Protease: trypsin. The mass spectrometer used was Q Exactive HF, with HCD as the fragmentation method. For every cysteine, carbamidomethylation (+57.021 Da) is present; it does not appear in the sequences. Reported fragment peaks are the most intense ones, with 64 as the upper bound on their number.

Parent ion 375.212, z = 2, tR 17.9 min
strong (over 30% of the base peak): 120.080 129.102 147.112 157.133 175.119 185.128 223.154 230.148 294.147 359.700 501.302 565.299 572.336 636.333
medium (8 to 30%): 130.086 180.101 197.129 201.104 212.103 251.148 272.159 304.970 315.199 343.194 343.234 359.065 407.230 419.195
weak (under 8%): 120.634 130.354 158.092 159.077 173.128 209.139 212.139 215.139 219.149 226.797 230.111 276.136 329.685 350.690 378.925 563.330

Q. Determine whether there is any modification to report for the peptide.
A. Yes, this peptide carries oxidation on M6.

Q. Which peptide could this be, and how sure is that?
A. IASAIM(ox)K
Match confidence: 0.99

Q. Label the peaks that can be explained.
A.
y1: 147.112
y2: 294.147
y3: 407.230
y5: 565.299
y6: 636.333
b2: 185.128
b3: 272.159
b4: 343.194
y1-H2O: 129.102
y1-NH3: 130.086
y2-CH4SO: 230.148
y2-H2O: 276.136
y3-CH4SO: 343.234
y5-CH4SO: 501.302
y6-CH4SO: 572.336
a2: 157.133
a4: 315.199
internal AS: 159.077
internal ASA-H2O: 212.103
internal ASA: 230.111
internal SAIM(ox): 419.195

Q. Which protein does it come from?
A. Fumarate hydratase, mitochondrial (Fh, P97807), residues 113 to 119.